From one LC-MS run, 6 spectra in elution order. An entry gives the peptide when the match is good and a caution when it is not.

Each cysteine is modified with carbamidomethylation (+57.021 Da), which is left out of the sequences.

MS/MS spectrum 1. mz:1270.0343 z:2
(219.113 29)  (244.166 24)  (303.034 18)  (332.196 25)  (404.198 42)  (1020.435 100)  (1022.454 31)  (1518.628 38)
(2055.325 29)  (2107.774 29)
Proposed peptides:
1. AFIVGGECQGCMAHPCMEVCPK with an M+1 precursor, probability 0.90
Interpreted peaks:
m/z 219.11: b2
m/z 244.17: y2
m/z 332.20: b3
m/z 404.20: y3
m/z 1020.44: y8
m/z 1518.63: b14
m/z 2107.77: y18

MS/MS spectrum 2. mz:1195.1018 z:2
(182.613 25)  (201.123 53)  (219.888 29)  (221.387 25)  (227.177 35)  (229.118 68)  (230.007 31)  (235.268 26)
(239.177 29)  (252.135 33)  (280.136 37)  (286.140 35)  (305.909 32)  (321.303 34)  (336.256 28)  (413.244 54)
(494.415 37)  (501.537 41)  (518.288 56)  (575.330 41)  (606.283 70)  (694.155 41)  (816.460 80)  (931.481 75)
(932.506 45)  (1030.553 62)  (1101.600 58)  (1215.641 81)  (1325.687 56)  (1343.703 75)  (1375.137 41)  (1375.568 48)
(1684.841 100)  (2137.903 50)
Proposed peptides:
1. DLVDYVNNIQNAVN[+0.9840]GQIGNSLK, probability 0.90
Interpreted peaks:
m/z 201.12: a2
m/z 229.12: b2
m/z 286.14: int. AVN[+0.9840]
m/z 518.29: y5
m/z 606.28: b5
m/z 816.46: y8
m/z 931.48: y9
m/z 1030.55: y10
m/z 1101.60: y11
m/z 1215.64: y12
m/z 1325.69: y13-H2O
m/z 1343.70: y13
m/z 1684.84: y16

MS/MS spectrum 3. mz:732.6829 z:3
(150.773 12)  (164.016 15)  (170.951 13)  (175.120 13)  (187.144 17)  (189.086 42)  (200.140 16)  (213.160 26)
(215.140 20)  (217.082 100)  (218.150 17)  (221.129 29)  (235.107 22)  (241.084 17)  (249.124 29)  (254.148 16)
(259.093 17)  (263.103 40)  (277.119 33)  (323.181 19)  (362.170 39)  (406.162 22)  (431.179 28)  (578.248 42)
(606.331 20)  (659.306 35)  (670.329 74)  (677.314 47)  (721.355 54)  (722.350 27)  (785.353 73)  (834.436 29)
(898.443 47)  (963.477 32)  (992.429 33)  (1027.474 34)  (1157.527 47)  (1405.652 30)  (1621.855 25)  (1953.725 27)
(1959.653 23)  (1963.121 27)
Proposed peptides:
1. SEVDFVITFEELDGM[+15.9949]FTAK with an M+2 precursor, probability 0.99
Interpreted peaks:
m/z 187.14: int. IT-CO
m/z 189.09: a2
m/z 200.14: y2-H2O
m/z 213.16: int. VI
m/z 215.14: int. IT
m/z 217.08: b2
m/z 218.15: y2
m/z 221.13: int. TF-CO
m/z 235.11: int. DF-CO
m/z 241.08: int. EE-H2O
m/z 249.12: int. TF
m/z 259.09: int. EE
m/z 263.10: int. DF
m/z 277.12: int. FE
m/z 362.17: int. VDF
m/z 406.16: int. FEE
m/z 431.18: b4
m/z 578.25: b5
m/z 606.33: y6-CH4SO
m/z 659.31: b6-H2O
m/z 670.33: y6
m/z 677.31: b6
m/z 721.36: y7-CH4SO
m/z 785.35: y7
m/z 834.44: y8-CH4SO
m/z 898.44: y8
m/z 963.48: y9-CH4SO
m/z 1027.47: y9

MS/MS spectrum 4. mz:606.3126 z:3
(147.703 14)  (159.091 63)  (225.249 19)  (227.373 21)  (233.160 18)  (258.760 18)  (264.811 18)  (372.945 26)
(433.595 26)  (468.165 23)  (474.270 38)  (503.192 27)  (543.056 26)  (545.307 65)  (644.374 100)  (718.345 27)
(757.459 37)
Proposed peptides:
1. TDDELEAVWLVADALR with an M+1 precursor, probability 0.90
Interpreted peaks:
m/z 159.09: imm W
m/z 474.27: y4
m/z 545.31: y5
m/z 644.37: y6
m/z 757.46: y7

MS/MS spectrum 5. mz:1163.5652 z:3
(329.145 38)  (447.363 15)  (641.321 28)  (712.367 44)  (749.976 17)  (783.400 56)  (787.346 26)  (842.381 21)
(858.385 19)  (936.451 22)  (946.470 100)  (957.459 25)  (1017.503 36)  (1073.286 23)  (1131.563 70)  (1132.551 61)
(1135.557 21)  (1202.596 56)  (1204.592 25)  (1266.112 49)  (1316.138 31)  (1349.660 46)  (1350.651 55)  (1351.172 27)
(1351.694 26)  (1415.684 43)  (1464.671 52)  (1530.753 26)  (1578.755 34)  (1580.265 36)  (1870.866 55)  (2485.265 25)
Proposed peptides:
1. DNVTDLEAVN[+0.9840]FGTLKEYLDFANAYAAYTTTR with an M+1 precursor, probability 0.90
Interpreted peaks:
m/z 329.15: b3
m/z 641.32: y5
m/z 712.37: y6
m/z 783.40: y7
m/z 787.35: b7
m/z 858.39: b8
m/z 946.47: y8
m/z 957.46: b9
m/z 1017.50: y9
m/z 1131.56: y10
m/z 1202.60: y11
m/z 1266.11: y22++
m/z 1349.66: y12
m/z 1351.17: y24++
m/z 1415.68: y25++
m/z 1464.67: y13
m/z 1580.27: y28++

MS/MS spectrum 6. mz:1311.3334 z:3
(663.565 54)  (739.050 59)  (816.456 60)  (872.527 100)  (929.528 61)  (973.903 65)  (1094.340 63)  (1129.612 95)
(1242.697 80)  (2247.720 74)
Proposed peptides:
1. LAVIKEFAPEEM[+15.9949]SEEQINSEIDAVLAELGIETPTAK with an M+1 precursor, probability 0.45
2. LAVIKEFAPEEM[+15.9949]SEEQIN[+0.9840]SEIDAVLAELGIETPTAK, probability 0.05
The extra dalton could be deamidation or an isotope peak.
Interpreted peaks, taking the likeliest candidate:
m/z 816.46: y8
m/z 872.53: b8
m/z 929.53: y9
m/z 1129.61: y11
m/z 1242.70: y12

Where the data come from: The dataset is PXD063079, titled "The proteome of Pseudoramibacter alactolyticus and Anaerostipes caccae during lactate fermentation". The study covers Anaerostipes caccae and Pseudoramibacter alactolyticus. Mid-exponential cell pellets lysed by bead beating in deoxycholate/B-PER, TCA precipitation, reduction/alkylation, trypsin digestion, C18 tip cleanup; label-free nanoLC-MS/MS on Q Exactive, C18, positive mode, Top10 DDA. Sample details: material: cells; time: mid-exponential phase. Proteins were subjected to digestion with trypsin. The mass spectrometer used was Q Exactive, with HCD as the fragmentation method.